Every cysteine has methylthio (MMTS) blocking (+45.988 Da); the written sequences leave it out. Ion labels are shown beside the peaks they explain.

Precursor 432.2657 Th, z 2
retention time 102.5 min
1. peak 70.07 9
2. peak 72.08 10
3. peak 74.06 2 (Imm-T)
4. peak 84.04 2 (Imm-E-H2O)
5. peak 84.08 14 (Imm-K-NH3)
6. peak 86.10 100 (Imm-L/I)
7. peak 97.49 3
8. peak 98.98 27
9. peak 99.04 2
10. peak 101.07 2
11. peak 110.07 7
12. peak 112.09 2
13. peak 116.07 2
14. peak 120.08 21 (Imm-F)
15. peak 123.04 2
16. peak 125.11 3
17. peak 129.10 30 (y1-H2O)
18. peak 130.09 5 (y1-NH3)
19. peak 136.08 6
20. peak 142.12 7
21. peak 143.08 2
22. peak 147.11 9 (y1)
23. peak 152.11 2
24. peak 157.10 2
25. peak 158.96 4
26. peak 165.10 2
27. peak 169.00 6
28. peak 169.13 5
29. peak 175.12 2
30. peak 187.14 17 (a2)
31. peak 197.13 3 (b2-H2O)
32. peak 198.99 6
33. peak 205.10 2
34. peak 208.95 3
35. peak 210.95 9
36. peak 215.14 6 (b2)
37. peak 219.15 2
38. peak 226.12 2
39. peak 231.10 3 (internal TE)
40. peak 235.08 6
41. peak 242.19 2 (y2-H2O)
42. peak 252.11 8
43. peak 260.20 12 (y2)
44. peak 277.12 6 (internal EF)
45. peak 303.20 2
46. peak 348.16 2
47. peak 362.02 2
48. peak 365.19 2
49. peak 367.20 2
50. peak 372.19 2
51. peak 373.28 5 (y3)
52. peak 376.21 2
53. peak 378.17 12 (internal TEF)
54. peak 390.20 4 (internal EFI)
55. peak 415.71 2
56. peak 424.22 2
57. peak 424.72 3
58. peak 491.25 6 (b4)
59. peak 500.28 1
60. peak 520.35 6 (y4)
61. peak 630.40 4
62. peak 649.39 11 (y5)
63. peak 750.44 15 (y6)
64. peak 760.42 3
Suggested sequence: LTEFILK [very strong]
Mods: none | Calculated monoisotopic mass: 862.5164 Da | Precursor error: +0.5 ppm | Explained intensity: 62% | Taxon: Saccharomyces cerevisiae | Precursor neutral mass: 862.517 Da

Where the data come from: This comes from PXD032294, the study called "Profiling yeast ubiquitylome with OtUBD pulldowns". Sample source (organism): Saccharomyces cerevisiae. Sample details: material: whole cell lysate, affinity pulldown eluate; medium: YPD; time: mid-exponential phase. The peptides result from digestion with trypsin. Measurements were performed with Q Exactive as the instrument.